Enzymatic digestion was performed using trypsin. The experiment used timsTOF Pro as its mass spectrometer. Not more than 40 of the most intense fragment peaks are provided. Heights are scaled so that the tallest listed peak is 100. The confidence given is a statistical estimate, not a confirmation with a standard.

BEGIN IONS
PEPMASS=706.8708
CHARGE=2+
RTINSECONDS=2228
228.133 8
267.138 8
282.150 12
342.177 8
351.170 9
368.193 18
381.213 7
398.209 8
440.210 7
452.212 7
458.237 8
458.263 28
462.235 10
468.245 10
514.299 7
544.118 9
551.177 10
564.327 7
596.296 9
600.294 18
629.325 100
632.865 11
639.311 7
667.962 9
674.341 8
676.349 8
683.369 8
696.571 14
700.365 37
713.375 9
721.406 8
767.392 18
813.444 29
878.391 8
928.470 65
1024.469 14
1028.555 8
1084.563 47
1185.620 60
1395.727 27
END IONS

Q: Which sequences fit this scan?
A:
#1 NLTGVDLAPEIDR, probability 99%

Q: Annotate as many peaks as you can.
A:
629.325,y(5)
700.365,y(6) +A
813.444,y(7) +L
928.470,y(8) +D
1084.563,y(10) +GV
1185.620,y(11) +T
228.133,b(2) +NL
600.294,b(6)
713.375,b(7) +L
342.177,y(6)-17(2+)
368.193,b(4)-18
468.245,b(5)-17
767.392,b(8)-17

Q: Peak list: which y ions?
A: y5, y6, y7, y8, y10 and y11.

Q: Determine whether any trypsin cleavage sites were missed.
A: The peptide contains none.